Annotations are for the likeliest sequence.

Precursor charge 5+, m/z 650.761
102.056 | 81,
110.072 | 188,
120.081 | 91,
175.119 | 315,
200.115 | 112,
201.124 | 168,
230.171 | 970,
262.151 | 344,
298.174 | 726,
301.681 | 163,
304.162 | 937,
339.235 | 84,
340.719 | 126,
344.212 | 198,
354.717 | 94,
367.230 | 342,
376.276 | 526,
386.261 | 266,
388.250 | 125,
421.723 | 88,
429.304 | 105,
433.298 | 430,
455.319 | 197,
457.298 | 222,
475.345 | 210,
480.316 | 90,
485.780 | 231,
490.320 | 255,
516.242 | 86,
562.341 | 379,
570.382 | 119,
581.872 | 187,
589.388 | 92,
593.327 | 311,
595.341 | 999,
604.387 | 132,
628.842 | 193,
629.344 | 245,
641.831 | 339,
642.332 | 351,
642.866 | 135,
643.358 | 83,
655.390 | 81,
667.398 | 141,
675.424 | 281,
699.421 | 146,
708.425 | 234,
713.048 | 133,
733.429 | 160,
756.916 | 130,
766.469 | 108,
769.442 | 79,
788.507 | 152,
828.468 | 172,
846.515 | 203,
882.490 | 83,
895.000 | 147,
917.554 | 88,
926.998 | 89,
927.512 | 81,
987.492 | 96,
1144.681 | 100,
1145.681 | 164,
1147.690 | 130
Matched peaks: 102.056 [imm. E], 110.072 [imm. H], 175.119 [y1], 230.171 [whole tag], 298.174 [b3(2+)], 304.162 [y2], 339.235 [a1], 354.717 [b4(2+)], 367.230 [b1], 388.250 [b6(3+)], 480.316 [b2], 485.780 [y6(2+)], 516.242 [y4], 581.872 [b6(2+)], 593.327 [y8(2+)], 595.341 [b3], 642.866 [y9(2+)], 655.390 [b7(2+)], 667.398 [internal PK(+229.16)PD], 708.425 [b4], 756.916 [y11(2+)], 769.442 [b9(2+)], 926.998 [b12(2+)]
Proposed peptides: {"(+229.16)-HLDIPK(+229.16)M(+15.99)LDAEDIVNTPK(+229.16)PDER": "99%"}
Modifications: a TMT 6/10/11-plex tag on the N-terminus, a TMT 6/10/11-plex tag on K6, oxidation on M7 and a TMT 6/10/11-plex tag on K18
Calculated mass: 3248.7683 Da
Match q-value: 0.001
From protein: Alpha-actinin-2 (Actn2, Q9JI91)
Location: 222-243
Protein's organism: Mus musculus
Observed mass: 3248.769 Da
Residues whose order the peaks leave open: P5-K6, L8-D9, A10-E11, N15-T16, P17-K18, P19-D20

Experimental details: Sample organism: Mus musculus. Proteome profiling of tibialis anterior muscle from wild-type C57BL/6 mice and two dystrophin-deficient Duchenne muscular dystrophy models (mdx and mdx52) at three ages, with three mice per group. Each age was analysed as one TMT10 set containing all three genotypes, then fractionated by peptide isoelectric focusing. The sample: strain: C57BL/6 background; material: tibialis anterior muscle; health: mixed: healthy and Duchenne muscular dystrophy models; time: 16 weeks of age; multiplexed genotypes: wild type, mdx, mdx52 (3 mice each); fraction: IEF fraction 54. Protein cleavage by trypsin. MS instrument: Q Exactive | fragmentation: HCD.